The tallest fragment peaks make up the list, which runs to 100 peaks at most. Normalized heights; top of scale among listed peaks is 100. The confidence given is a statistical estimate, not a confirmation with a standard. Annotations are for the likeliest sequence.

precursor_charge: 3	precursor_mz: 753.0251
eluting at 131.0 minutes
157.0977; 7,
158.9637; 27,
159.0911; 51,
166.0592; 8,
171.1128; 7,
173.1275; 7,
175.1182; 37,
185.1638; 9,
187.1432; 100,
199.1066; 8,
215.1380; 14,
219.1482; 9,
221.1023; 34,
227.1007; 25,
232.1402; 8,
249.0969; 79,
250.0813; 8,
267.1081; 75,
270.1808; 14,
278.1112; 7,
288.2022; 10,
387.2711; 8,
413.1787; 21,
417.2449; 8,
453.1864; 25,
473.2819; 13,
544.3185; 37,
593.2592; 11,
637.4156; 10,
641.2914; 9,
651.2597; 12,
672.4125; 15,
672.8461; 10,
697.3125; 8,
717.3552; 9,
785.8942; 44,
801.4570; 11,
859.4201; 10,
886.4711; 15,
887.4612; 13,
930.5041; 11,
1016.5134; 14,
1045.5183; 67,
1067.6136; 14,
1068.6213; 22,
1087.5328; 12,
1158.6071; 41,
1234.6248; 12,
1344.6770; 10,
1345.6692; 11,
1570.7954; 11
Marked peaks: {"y1 +R": 175.1182, "y4 +AQV": 473.2819, "y5 +A": 544.3185, "y6 +K": 672.4125, "y7 +E": 801.4570, "y8 +E": 930.5041, "y9 +D": 1045.5183, "y10 +I": 1158.6071, "y11 +W": 1344.6770, "y11 2+": 672.8461, "y13 2+ +PE": 785.8942, "y14 2+ +F": 859.4201, "b2 +EH": 267.1081, "b3 +W": 453.1864, "b2-H2O": 249.0969, "internal-PE-CO": 199.1066, "internal-PE": 227.1007, "internal-PEW": 413.1787, "internal-PEWID": 641.2914, "immonium W": 159.0911, "y11 13C": 1345.6692}
Peptide: EHWSFPEWIDEEKAAQVR
Confidence: 0.99
Chemical formula: C103H145N27O31
Calculated monoisotopic mass: 2256.0600 Da
Cleavages seen: 13 of 17
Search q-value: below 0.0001
Protein: Alpha-1,2 mannosyltransferase KTR1 (KTR1, P27810)
Species: Saccharomyces cerevisiae
Neutral mass: 2256.053 Da

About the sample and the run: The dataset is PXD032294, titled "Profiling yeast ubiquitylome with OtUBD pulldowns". Sample origin: Saccharomyces cerevisiae. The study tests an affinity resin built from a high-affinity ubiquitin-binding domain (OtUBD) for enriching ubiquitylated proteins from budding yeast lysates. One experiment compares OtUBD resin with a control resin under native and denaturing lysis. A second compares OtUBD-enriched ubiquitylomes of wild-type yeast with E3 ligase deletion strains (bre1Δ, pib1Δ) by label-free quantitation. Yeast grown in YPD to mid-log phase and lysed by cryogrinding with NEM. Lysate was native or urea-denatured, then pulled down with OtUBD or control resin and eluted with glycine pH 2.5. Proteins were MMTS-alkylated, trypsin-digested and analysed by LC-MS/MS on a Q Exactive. The proteins were cleaved with trypsin. For these measurements the instrument was Q Exactive.